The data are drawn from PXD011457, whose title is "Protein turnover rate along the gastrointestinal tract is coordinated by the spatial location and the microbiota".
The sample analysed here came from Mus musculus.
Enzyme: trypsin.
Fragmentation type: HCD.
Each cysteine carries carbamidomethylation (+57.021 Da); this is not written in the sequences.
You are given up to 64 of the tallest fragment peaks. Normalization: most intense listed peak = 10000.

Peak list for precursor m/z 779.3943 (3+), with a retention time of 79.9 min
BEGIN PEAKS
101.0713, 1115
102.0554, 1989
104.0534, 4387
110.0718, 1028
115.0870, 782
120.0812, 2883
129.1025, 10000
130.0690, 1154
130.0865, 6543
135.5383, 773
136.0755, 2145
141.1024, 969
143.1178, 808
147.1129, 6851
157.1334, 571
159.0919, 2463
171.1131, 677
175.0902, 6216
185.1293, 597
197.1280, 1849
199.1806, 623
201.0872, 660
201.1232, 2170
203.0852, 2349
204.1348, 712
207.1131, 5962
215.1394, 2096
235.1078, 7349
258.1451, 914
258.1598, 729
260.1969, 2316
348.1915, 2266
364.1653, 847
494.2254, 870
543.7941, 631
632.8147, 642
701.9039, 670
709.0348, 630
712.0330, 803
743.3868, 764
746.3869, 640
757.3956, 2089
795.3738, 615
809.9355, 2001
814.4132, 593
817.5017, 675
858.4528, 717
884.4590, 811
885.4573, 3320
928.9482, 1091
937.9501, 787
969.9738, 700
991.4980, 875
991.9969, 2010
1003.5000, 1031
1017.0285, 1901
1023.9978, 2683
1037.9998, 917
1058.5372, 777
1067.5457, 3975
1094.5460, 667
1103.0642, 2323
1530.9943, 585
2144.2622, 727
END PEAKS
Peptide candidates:
#1 MATGIEDSELRRTLQSLACGK 90%
Matched intensity: 46%
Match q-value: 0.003
Protein: Cullin-4A (Cul4a, Q3TCH7)
Location: 615-635
Measured neutral mass: 2335.161 Da
Residues whose order the peaks leave open: G4-D7, S8-E9, L10-A18
Matched peaks: [(101.0713, "Q immonium"), (102.0554, "E immonium"), (104.0534, "M immonium"), (129.1025, "y1-H2O"), (130.0865, "y1-NH3"), (147.1129, "y1"), (175.0902, "a2"), (203.0852, "b2"), (204.1348, "y2"), (364.1653, "y3"), (701.9039, "y12++"), (712.0330, "y19+++"), (809.9355, "y14++"), (858.4528, "y8-H2O"), (1017.0285, "y18++"), (1058.5372, "y19-H2O++"), (1067.5457, "y19++"), (1094.5460, "y20-NH3++"), (1103.0642, "y20++")]